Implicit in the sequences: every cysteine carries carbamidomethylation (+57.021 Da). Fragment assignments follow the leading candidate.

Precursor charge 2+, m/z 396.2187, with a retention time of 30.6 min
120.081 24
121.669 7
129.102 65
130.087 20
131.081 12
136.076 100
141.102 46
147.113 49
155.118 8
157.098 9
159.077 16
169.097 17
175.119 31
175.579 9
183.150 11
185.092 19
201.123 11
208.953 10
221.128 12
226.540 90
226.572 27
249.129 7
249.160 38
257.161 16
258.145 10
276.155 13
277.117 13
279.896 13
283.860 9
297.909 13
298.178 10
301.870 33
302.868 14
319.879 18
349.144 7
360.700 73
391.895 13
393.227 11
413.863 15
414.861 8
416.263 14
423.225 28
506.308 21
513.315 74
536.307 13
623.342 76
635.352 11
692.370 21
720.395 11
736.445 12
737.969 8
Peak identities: 623.342 y5; 360.700 y6(2+); 129.102 y1-18; 147.113 y1; 141.102 a2; 423.225 y3; 120.081 imm(F); 130.087 y1-17; 169.097 b2; 276.155 y2; 536.307 y4; 720.395 y6; 258.145 y2-18; 298.178 internal-PSI
ID: APSIFEK
Chance of being right: 0.99
Mass error: +0.4 ppm | Backbone bonds with an ion: 6 of 6 | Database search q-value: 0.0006 | Observed mass: 790.423 Da

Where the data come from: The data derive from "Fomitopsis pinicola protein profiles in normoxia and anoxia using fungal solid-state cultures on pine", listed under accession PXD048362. The sample comes from Fomitopsis pinicola. The peptides result from digestion with trypsin. The spectra were recorded on Orbitrap Exploris 480.